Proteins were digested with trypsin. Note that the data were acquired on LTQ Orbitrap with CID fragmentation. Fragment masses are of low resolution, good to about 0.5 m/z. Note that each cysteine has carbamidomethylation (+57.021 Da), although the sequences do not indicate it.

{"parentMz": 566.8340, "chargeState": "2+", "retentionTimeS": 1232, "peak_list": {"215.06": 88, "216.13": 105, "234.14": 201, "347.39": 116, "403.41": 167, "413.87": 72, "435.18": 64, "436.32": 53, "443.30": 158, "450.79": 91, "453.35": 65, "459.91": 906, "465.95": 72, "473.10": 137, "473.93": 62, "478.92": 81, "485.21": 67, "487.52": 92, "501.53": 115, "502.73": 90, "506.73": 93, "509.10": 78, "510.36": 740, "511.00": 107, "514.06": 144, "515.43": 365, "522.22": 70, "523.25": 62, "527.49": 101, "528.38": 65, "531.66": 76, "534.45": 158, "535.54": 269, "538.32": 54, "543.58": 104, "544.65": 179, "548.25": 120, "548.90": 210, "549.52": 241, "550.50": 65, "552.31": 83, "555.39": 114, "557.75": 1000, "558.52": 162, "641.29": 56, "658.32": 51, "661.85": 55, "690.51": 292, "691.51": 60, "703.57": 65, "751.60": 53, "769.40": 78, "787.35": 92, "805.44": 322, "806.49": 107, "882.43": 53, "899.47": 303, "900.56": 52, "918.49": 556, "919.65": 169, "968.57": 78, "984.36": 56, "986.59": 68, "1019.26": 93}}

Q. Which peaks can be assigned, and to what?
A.
b_2+: 215.06
y_2-H2O+: 216.13
y_2+: 234.14
y_7++: 403.41
b_4+: 443.30
y_8++: 459.91
y_9++: 510.36
p-H2O++: 557.75
b_6-NH3+: 641.29
b_6+: 658.32
y_6+: 690.51
y_6+ iso1: 691.51
b_7-NH3+: 769.40
y_7+: 805.44
y_7+ iso1: 806.49
b_8-NH3+: 882.43
b_8+: 899.47
y_8+: 918.49
y_8+ iso1: 919.65
b_9-H2O+: 968.57
b_9+: 986.59

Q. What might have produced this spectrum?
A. ITLDKSQISK
Match probability: 0.99

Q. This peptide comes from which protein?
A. Paraflagellar rod component (Tb08.30K1.530, Q57TU7), residues 588 to 597.

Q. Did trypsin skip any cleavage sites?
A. The enzyme failed to cut after K5, giving a count of 1.